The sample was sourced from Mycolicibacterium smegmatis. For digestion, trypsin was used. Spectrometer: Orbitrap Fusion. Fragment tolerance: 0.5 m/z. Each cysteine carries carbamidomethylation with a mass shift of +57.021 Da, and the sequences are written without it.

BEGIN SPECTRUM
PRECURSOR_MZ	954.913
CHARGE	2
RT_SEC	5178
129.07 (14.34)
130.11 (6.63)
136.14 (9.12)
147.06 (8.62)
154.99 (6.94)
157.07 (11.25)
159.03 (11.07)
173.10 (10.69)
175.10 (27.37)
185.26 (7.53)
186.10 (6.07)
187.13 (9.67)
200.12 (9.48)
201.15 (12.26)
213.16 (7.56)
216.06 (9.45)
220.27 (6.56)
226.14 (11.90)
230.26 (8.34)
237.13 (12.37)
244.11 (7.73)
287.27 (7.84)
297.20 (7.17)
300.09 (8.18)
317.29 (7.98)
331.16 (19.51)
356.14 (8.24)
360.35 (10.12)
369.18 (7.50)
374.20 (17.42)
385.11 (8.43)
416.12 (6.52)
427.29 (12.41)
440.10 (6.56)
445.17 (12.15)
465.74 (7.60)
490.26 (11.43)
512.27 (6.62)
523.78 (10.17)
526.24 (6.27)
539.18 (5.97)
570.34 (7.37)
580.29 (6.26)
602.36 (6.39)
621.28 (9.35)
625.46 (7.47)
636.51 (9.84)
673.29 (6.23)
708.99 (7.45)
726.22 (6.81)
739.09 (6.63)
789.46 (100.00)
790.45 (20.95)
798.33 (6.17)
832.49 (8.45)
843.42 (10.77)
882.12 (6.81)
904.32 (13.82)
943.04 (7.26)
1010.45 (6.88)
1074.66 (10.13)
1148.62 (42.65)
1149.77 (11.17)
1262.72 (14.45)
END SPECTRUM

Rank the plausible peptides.
SSQAASDNPFDPAMWER
Assignment confidence: firm

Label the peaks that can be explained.
147.06 = a2, 157.07 = b2-H2O or y1-H2O, 159.03 = Imm-W, 175.10 = b2 or y1, 287.27 = y2-NH3, 356.14 = b4-H2O, 374.20 = b4, 427.29 = b5-H2O, 445.17 = b5, 490.26 = y3, 526.24 = y8(2+), 621.28 = y4, 789.46 = y6, 790.45 = y6 iso1, 904.32 = y7, 1148.62 = y9, 1149.77 = y9 iso1, 1262.72 = y10

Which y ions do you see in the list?
y3, y4, y6, y7, y8, y9 and y10.

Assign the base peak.
The signal at m/z 789.46 is annotated y6: the last 6 residues (PAMWER), charge 1+.

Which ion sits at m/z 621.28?
The ion observed at m/z 621.28 is y4. It represents the last 4 residues (MWER), charge 1+.